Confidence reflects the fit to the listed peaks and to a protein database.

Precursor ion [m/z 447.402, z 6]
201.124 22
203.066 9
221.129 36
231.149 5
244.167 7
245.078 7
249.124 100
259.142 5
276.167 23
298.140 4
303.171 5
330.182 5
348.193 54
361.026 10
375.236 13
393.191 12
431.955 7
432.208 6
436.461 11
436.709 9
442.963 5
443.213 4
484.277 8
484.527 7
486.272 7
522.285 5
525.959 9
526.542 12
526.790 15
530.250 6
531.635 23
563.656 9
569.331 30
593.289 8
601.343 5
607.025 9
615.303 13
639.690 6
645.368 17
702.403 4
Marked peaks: 276.167 is y2 +TR, 375.236 is y3 +V, 531.635 is y13^3, 569.331 is y14^3 +I, 607.025 is y15^3 +I, 645.368 is y16^3 +D, 201.124 is b2 +IS, 259.142 is y2-17, 486.272 is y4-17, 298.140 is b3-18
Possible sequences:
  ISDEDWDIIHRVHLRGSFQVTR (prob. 0.90)
Modifications: none; Elemental formula: C118H183N37O35; Theoretical neutral mass: 2678.3677 Da; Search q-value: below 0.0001; From protein: Peroxisomal multifunctional enzyme type 2 (Hsd17b4, P51660); Position in protein: 111-132; Organism: Mus musculus; Precursor neutral mass: 2678.368 Da; Order not fixed by the main ion series: I1-S2, D3-W6, H10-Q19, T21-R22

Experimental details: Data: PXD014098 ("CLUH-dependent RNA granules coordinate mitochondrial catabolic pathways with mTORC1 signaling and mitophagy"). The sample was obtained from Mus musculus. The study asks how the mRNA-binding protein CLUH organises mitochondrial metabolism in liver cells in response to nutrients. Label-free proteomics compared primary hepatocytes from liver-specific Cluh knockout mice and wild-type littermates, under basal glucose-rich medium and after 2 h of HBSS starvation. The peptides come from proteins digested with trypsin. Fragmentation: HCD; instrument: Q Exactive.